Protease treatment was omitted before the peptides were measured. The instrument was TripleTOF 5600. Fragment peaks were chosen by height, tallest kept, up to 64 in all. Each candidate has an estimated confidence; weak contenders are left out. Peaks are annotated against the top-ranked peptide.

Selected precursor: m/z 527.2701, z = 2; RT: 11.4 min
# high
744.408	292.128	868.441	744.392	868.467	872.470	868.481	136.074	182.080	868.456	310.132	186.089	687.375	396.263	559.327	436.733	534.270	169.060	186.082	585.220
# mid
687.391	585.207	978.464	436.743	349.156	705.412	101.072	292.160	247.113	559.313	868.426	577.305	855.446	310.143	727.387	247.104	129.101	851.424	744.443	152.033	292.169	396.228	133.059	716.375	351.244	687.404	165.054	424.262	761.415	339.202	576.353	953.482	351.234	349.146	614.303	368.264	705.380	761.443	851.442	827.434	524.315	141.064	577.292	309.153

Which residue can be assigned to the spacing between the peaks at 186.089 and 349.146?
The residue mass of tyrosine (Y) is 163.063, which matches the gap of 163.057.

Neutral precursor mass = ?
Taking the proton mass 1.00728 off the m/z and then multiplying by 2 gives 1052.526 Da.

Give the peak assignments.
Imm-Q at 101.07; Imm-Y at 136.07; b2-NH3 at 169.06; y1 at 182.08; b2 at 186.09; y2-H2O at 292.13; y2 at 310.14; int(PIQ) at 339.20; b3 at 349.15; int(GPIQ) at 396.23; int(KGPI) at 396.26; b8++ at 436.73; b5 at 534.27; y5 at 577.29; b6-NH3 at 614.30; y6 at 705.38; b7-NH3 at 727.39; b7 at 744.41; y7-NH3 at 851.42; b8-NH3 at 855.45; y7 at 868.46; b8 at 872.47

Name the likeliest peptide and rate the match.
GQYKGPIQY (0.99)

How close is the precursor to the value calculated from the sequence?
Calc. m/z 527.2718, error -3.3 ppm.

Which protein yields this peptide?
E3 ubiquitin-protein ligase TRIM69 (TRIM69, Q86WT6), residues 300 to 308.

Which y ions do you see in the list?
y1, y2, y5, y6 and y7.